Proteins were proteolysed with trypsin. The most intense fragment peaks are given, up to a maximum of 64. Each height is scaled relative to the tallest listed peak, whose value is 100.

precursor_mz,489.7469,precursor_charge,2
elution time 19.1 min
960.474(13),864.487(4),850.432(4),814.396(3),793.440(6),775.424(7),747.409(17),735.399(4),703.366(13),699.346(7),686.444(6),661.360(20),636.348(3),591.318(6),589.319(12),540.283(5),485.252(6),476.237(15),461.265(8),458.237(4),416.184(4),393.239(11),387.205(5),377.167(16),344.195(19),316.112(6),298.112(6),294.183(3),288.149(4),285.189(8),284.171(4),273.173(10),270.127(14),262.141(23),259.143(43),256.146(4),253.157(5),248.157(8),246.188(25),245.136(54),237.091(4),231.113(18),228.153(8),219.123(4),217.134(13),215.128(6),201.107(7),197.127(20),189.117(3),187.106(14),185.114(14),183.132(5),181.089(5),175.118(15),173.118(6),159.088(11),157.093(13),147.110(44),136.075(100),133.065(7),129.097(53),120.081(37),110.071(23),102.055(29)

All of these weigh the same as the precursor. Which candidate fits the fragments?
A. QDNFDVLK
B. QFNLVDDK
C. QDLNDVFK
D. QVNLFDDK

B fits best. Count of matched b and y ions: 3 for A, 7 for B, 4 for C and 4 for D.

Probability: 0.99
Peak labels:
- 147.110: y1
- 262.141: y2
- 377.167: y3
- 476.237: y4
- 589.319: y5
- 703.366: y6
- 850.432: y7
- 485.252: b4-H2O
- 699.346: b6-H2O
- 120.081: imm. F